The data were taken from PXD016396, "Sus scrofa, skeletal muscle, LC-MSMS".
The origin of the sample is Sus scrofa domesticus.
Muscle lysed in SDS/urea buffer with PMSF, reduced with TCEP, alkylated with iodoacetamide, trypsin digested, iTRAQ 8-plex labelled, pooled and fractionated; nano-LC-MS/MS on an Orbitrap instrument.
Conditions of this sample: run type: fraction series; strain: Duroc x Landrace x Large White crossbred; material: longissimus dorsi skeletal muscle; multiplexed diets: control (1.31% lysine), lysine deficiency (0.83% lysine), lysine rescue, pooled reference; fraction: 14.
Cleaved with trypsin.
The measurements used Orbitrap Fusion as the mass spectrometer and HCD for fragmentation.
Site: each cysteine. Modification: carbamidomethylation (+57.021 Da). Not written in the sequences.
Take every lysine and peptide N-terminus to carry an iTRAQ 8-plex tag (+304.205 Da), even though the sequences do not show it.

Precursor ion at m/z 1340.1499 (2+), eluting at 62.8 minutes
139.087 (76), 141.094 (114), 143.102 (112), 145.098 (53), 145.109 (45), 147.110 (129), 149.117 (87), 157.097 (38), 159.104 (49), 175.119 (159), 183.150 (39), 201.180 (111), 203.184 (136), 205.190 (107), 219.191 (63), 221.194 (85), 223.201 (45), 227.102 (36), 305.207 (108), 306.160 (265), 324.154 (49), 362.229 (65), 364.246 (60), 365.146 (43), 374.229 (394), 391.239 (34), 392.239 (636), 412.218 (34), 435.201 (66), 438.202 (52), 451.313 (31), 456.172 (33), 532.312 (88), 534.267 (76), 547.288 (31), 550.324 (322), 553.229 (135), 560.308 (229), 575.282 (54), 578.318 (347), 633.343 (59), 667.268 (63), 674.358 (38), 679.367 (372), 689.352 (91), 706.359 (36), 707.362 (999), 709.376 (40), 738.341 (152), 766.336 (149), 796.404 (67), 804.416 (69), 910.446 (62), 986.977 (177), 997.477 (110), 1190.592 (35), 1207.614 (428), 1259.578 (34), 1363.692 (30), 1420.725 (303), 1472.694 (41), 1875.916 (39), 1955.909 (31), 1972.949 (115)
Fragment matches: 175.12: y1 +R; 306.16: y2 +M; 435.20: y3 +E; 534.27: y4 +V; 633.34: y5 +V; 796.40: y6 +Y; 910.45: y7 +N; 997.48: y8 +S; 1207.61: y10 +PI; 1363.69: y12 +GV; 1420.73: y13 +G; 1875.92: y17; 1972.95: y18 +P; 986.98: y18(2+); 392.24: b1 +S; 578.32: b2 +W; 707.36: b3 +E; 804.42: b4 +P; 1259.58: b8; 1472.69: b11 +GGV; 1190.59: y10-NH3; 1955.91: y18-NH3; 560.31: b2-H2O; 689.35: b3-H2O; 364.25: a1; 550.32: a2; 679.37: a3; 157.10: internal-GV; 227.10: internal-EP; 324.15: internal-EPP; 365.15: internal-SNY; 412.22: internal-PISN; 438.20: internal-PPEN; 456.17: internal-PEND; 553.23: internal-PPEND; 575.28: internal-PISNY
Proposed sequence: SWEPPENDGGVPISNYVVEMR, very high, 99%
Precursor mass error: -3.8 ppm; Share of listed intensity explained: 70%; Observed mass: 2678.285 Da; Stretches of unproven order: P5-D8, G10-V11, P12-I13